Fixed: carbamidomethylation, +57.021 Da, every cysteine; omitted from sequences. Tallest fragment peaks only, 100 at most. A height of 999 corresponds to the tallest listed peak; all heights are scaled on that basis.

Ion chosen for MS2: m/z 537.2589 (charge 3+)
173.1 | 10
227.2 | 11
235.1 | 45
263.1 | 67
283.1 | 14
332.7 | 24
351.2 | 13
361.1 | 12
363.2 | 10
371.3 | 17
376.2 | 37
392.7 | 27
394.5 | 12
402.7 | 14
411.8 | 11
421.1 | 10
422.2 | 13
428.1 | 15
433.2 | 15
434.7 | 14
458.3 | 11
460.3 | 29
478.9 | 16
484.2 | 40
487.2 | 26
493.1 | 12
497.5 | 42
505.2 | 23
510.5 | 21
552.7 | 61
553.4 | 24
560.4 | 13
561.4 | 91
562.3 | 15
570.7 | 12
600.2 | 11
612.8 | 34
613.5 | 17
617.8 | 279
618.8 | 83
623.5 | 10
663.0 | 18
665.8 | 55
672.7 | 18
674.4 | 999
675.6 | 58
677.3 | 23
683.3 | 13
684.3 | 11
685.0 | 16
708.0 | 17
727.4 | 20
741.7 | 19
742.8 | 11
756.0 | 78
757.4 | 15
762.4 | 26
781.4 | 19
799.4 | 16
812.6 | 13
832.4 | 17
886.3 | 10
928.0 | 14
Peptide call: M(ox)DLSVLPNNNHPDK - 90%
Mods: oxidation on M1; Formula: C67H108N20O24S; Calculated monoisotopic mass: 1608.7566 Da; Precursor mass error: -1.1 ppm; Share of listed intensity explained: 42%; Backbone bonds with an ion: 2 of 13; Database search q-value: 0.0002; Source protein: Major intrinsically disordered NOTCH2-binding receptor 1-like (MINAR2, P59773); Neutral mass: 1608.755 Da
Peak annotations: y12^2 (674.4); b2 (263.1); a2 (235.1); b3 (376.2)

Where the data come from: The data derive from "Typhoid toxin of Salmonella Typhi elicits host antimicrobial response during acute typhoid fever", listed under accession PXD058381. Material from Homo sapiens was analysed. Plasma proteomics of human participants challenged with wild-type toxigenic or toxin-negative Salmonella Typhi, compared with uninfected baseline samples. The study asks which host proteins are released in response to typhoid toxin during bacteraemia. Cleavage enzyme: trypsin. Setup: LTQ Orbitrap Elite, CID. Fragment masses are of low resolution, good to about 0.5 m/z.